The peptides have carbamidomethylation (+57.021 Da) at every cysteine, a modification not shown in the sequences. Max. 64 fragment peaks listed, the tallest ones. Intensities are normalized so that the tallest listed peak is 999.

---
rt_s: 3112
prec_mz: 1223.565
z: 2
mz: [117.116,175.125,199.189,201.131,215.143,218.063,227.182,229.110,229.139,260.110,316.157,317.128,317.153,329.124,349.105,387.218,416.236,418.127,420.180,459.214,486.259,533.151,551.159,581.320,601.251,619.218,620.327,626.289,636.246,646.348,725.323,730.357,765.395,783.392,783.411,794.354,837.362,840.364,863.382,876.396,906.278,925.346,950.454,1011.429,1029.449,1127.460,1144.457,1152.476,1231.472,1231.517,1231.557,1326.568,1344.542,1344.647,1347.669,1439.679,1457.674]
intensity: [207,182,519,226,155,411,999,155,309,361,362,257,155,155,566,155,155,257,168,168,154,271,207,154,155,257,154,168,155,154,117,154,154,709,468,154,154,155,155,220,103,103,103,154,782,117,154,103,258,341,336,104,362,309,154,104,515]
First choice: ILVCGMSDILLSDMDYSLSSAR, 99%
PTMs: only the fixed ones; Chemical formula: C103H172N26O36S3; Calculated mass: 2445.1590 Da; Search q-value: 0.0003; Measured neutral mass: 2445.115 Da; Stretches of unproven order: V3-C4, G5-D8, M14-D15, S17-A21
Explained peaks: 175.125 y1, 227.182 b2, 316.157 y3-NH3, 317.128 internal VCG, 486.259 b4, 620.327 y6, 765.395 y7-H2O, 783.392 y7, 876.396 b8, 1011.429 y9-H2O, 1029.449 y9, 1127.460 y10-NH3, 1144.457 y10, 1231.517 y11, 1326.568 y12-H2O, 1344.647 y12, 1439.679 y13-H2O, 1457.674 y13

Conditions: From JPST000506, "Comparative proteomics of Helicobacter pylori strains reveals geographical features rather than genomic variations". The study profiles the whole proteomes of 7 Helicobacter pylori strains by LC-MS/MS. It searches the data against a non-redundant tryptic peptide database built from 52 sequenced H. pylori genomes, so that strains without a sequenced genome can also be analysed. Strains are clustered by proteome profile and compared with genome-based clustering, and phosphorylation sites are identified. The proteins had been digested by trypsin.